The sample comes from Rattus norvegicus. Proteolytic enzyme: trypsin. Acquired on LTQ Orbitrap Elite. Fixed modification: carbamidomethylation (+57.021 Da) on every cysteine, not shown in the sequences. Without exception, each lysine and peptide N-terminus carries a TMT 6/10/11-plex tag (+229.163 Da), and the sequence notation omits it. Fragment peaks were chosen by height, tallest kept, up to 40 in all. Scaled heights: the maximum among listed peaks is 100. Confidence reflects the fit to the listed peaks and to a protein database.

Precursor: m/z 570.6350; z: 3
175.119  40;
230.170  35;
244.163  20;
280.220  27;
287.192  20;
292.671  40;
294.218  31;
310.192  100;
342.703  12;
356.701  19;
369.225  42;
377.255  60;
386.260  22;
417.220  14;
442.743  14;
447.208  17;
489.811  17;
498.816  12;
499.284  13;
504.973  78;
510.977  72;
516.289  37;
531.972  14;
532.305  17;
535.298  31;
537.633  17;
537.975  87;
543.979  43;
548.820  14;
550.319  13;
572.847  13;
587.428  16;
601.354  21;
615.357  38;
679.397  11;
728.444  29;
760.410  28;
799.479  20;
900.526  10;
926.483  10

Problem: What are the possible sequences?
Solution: RES(ph)QTALVVNQR (near certain, 99%)

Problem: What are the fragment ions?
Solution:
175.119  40 y1;
230.170  35 cleaved tag;
244.163  20 unknown;
280.220  27 unknown;
287.192  20 unknown;
292.671  40 b3-H3PO4^2+;
294.218  31 unknown;
310.192  100 unknown;
342.703  12 unknown;
356.701  19 b4-H3PO4^2+;
369.225  42 unknown;
377.255  60 unknown;
386.260  22 unknown;
417.220  14 y3;
442.743  14 b6-H3PO4^2+;
447.208  17 b5-H2O^2+;
489.811  17 unknown;
498.816  12 unknown;
499.284  13 b7-H3PO4^2+;
504.973  78 unknown;
510.977  72 unknown;
516.289  37 y4;
531.972  14 unknown;
532.305  17 unknown;
535.298  31 unknown;
537.633  17 unknown;
537.975  87 precursor-H3PO4^3+;
543.979  43 unknown;
548.820  14 b8-H3PO4^2+;
550.319  13 unknown;
572.847  13 unknown;
587.428  16 unknown;
601.354  21 unknown;
615.357  38 y5;
679.397  11 unknown;
728.444  29 y6;
760.410  28 unknown;
799.479  20 y7;
900.526  10 y8;
926.483  10 unknown

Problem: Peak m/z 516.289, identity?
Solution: Peak m/z 516.289 -> y4: the last 4 residues (VNQR), charge 1+.